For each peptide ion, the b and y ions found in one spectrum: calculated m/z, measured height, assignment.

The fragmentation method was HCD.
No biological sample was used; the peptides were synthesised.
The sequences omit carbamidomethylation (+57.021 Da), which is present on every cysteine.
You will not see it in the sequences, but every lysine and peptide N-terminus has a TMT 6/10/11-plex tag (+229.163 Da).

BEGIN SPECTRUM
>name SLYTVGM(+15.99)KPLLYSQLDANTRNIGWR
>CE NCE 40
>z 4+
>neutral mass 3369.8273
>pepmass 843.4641
| Peak m/z | relative abundance | assignment |
| :-: | :-: | :-: |
| 1530.777 | 3 | y13 |
| 1187.663 | 6 | y18²⁺ |
| 1087.576 | 11 | y9 |
| 1009.034 | 33 | y17²⁺ |
| 964.552 | 2 | b13²⁺ |
| 960.508 | 10 | y16²⁺ |
| 947.518 | 2 | b21³⁺ |
| 903.966 | 6 | y15²⁺ |
| 850.487 | 15 | b6 |
| 847.424 | 10 | y14²⁺ |
| 801.448 | 3 | y6 |
| 793.466 | 16 | b5 |
| 792.111 | 3 | y18³⁺ |
| 782.962 | 6 | b10²⁺ |
| 765.892 | 4 | y13²⁺ |
| 722.376 | 4 | y12²⁺ |
| 694.397 | 30 | b4 |
| 677.894 | 8 | b8²⁺ |
| 658.347 | 4 | y11²⁺ |
| 645.347 | 13 | y5 |
| 601.805 | 2 | y10²⁺ |
| 593.350 | 25 | b3 |
| 544.291 | 100 | y9²⁺ |
| 531.304 | 9 | y4 |
| 508.773 | 2 | y8²⁺ |
| 451.751 | 2 | y7²⁺ |
| 430.286 | 23 | b2 |
| 418.220 | 11 | y3 |
| 361.198 | 3 | y2 |
| 317.202 | 25 | b1 |
| 175.119 | 43 | y1 |
END SPECTRUM

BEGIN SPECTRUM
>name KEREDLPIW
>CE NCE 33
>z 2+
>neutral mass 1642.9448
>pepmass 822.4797
| Peak m/z | relative abundance | assignment |
| :-: | :-: | :-: |
| 1229.725 | 5 | b6 |
| 1116.641 | 10 | b5 |
| 928.489 | 3 | y7 |
| 720.435 | 33 | b8²⁺ |
| 716.471 | 4 | b2 |
| 663.893 | 22 | b7²⁺ |
| 615.366 | 24 | b6²⁺ |
| 587.428 | 3 | b1 |
| 558.824 | 100 | b5²⁺ |
| 528.318 | 5 | y4 |
| 501.311 | 4 | b4²⁺ |
| 415.234 | 7 | y3 |
| 318.181 | 2 | y2 |
| 205.097 | 5 | y1 |
END SPECTRUM

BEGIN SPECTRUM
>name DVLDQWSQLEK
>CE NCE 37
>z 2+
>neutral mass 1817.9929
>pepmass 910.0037
| Peak m/z | relative abundance | assignment |
| :-: | :-: | :-: |
| 1474.810 | 3 | y10 |
| 1443.732 | 2 | b10 |
| 1375.742 | 4 | y9 |
| 1314.689 | 4 | b9 |
| 1262.658 | 7 | y8 |
| 1201.605 | 6 | b8 |
| 1147.631 | 13 | y7 |
| 1073.547 | 7 | b7 |
| 1019.572 | 14 | y6 |
| 986.514 | 12 | b6 |
| 833.493 | 33 | y5 |
| 800.435 | 38 | b5 |
| 746.461 | 12 | y4 |
| 672.377 | 100 | b4 |
| 618.402 | 21 | y3 |
| 557.350 | 27 | b3 |
| 505.318 | 26 | y2 |
| 444.266 | 45 | b2 |
| 376.276 | 52 | y1 |
| 345.197 | 70 | b1 |
END SPECTRUM

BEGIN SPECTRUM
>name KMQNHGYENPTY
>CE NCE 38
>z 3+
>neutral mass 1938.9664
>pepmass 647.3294
| Peak m/z | relative abundance | assignment |
| :-: | :-: | :-: |
| 1097.629 | 2 | b5 |
| 960.570 | 10 | b4 |
| 846.527 | 5 | b3 |
| 780.903 | 88 | b9²⁺ |
| 723.882 | 48 | b8²⁺ |
| 718.469 | 2 | b2 |
| 659.361 | 37 | b7²⁺ |
| 587.428 | 7 | b1 |
| 577.829 | 100 | b6²⁺ |
| 549.318 | 62 | b5²⁺ |
| 494.225 | 1 | y4 |
| 480.789 | 43 | b4²⁺ |
| 423.767 | 7 | b3²⁺ |
| 380.182 | 22 | y3 |
| 359.738 | 2 | b2²⁺ |
| 294.218 | 2 | b1²⁺ |
| 283.129 | 18 | y2 |
| 182.081 | 14 | y1 |
END SPECTRUM

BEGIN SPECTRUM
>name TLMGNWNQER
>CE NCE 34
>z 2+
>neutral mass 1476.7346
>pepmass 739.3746
| Peak m/z | relative abundance | assignment |
| :-: | :-: | :-: |
| 1303.630 | 14 | b9 |
| 1174.588 | 6 | b8 |
| 1147.531 | 23 | y9 |
| 1046.529 | 12 | b7 |
| 1034.447 | 24 | y8 |
| 932.486 | 15 | b6 |
| 903.407 | 28 | y7 |
| 846.385 | 5 | y6 |
| 746.407 | 57 | b5 |
| 732.342 | 10 | y5 |
| 632.364 | 17 | b4 |
| 575.342 | 37 | b3 |
| 546.263 | 10 | y4 |
| 444.302 | 57 | b2 |
| 432.220 | 7 | y3 |
| 331.218 | 78 | b1 |
| 304.162 | 14 | y2 |
| 175.119 | 100 | y1 |
END SPECTRUM

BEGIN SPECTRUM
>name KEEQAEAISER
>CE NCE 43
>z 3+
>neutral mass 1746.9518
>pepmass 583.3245
| Peak m/z | relative abundance | assignment |
| :-: | :-: | :-: |
| 1173.652 | 4 | b6 |
| 1161.538 | 8 | y10 |
| 1032.496 | 11 | y9 |
| 903.453 | 11 | y8 |
| 787.427 | 15 | b10²⁺ |
| 775.394 | 20 | y7 |
| 722.906 | 3 | b9²⁺ |
| 704.357 | 12 | y6 |
| 679.390 | 10 | b8²⁺ |
| 622.848 | 67 | b7²⁺ |
| 587.329 | 100 | b6²⁺ |
| 575.315 | 30 | y5 |
| 522.808 | 28 | b5²⁺ |
| 504.278 | 7 | y4 |
| 487.290 | 39 | b4²⁺ |
| 423.260 | 32 | b3²⁺ |
| 391.194 | 9 | y3 |
| 358.739 | 16 | b2²⁺ |
| 304.162 | 5 | y2 |
| 294.218 | 8 | b1²⁺ |
| 175.119 | 79 | y1 |
END SPECTRUM

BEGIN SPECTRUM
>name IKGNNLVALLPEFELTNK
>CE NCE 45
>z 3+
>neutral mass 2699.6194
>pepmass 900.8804
| Peak m/z | relative abundance | assignment |
| :-: | :-: | :-: |
| 1381.893 | 1 | b9 |
| 1268.809 | 5 | b8 |
| 1206.657 | 6 | y8 |
| 1197.772 | 7 | b7 |
| 1109.604 | 2 | y7 |
| 1098.703 | 9 | b6 |
| 985.620 | 14 | b5 |
| 980.561 | 5 | y6 |
| 871.577 | 3 | b4 |
| 833.493 | 4 | y5 |
| 704.450 | 10 | y4 |
| 700.512 | 4 | b2 |
| 691.450 | 2 | b9²⁺ |
| 634.908 | 30 | b8²⁺ |
| 599.390 | 54 | b7²⁺ |
| 591.366 | 19 | y3 |
| 549.855 | 88 | b6²⁺ |
| 493.313 | 100 | b5²⁺ |
| 490.319 | 14 | y2 |
| 436.292 | 11 | b4²⁺ |
| 379.270 | 1 | b3²⁺ |
| 376.276 | 13 | y1 |
| 350.760 | 3 | b2²⁺ |
| 343.254 | 5 | b1 |
END SPECTRUM

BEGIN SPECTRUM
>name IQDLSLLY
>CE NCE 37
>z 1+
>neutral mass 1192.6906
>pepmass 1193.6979
| Peak m/z | relative abundance | assignment |
| :-: | :-: | :-: |
| 1012.624 | 5 | b7 |
| 899.540 | 15 | b6 |
| 786.456 | 50 | b5 |
| 699.424 | 30 | b4 |
| 586.340 | 100 | b3 |
| 471.313 | 15 | b2 |
| 343.254 | 25 | b1 |
END SPECTRUM

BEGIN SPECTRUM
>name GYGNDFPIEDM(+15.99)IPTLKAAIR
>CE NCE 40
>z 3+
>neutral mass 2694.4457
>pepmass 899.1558
| Peak m/z | relative abundance | assignment |
| :-: | :-: | :-: |
| 1337.621 | 6 | b10 |
| 1222.594 | 2 | b9 |
| 1211.804 | 3 | y9 |
| 1098.720 | 45 | y8 |
| 1093.552 | 5 | b8 |
| 1001.667 | 4 | y7 |
| 980.468 | 3 | b7 |
| 900.619 | 7 | y6 |
| 883.415 | 54 | b6 |
| 787.535 | 3 | y5 |
| 736.346 | 100 | b5 |
| 679.923 | 1 | y10²⁺ |
| 621.319 | 12 | b4 |
| 606.406 | 2 | y9²⁺ |
| 549.863 | 18 | y8²⁺ |
| 507.276 | 7 | b3 |
| 450.813 | 4 | y6²⁺ |
| 450.255 | 10 | b2 |
| 430.277 | 4 | y4 |
| 359.240 | 3 | y3 |
| 288.203 | 2 | y2 |
| 287.192 | 8 | b1 |
| 175.119 | 15 | y1 |
END SPECTRUM

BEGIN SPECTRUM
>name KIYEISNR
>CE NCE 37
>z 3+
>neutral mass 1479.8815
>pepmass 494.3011
| Peak m/z | relative abundance | assignment |
| :-: | :-: | :-: |
| 992.618 | 5 | b4 |
| 894.468 | 30 | y7 |
| 781.384 | 35 | y6 |
| 653.892 | 29 | b7²⁺ |
| 618.321 | 23 | y5 |
| 596.871 | 22 | b6²⁺ |
| 587.428 | 9 | b1 |
| 553.355 | 26 | b5²⁺ |
| 496.813 | 100 | b4²⁺ |
| 489.278 | 45 | y4 |
| 432.291 | 32 | b3²⁺ |
| 376.194 | 10 | y3 |
| 350.760 | 19 | b2²⁺ |
| 294.218 | 33 | b1²⁺ |
| 289.162 | 5 | y2 |
| 175.119 | 46 | y1 |
END SPECTRUM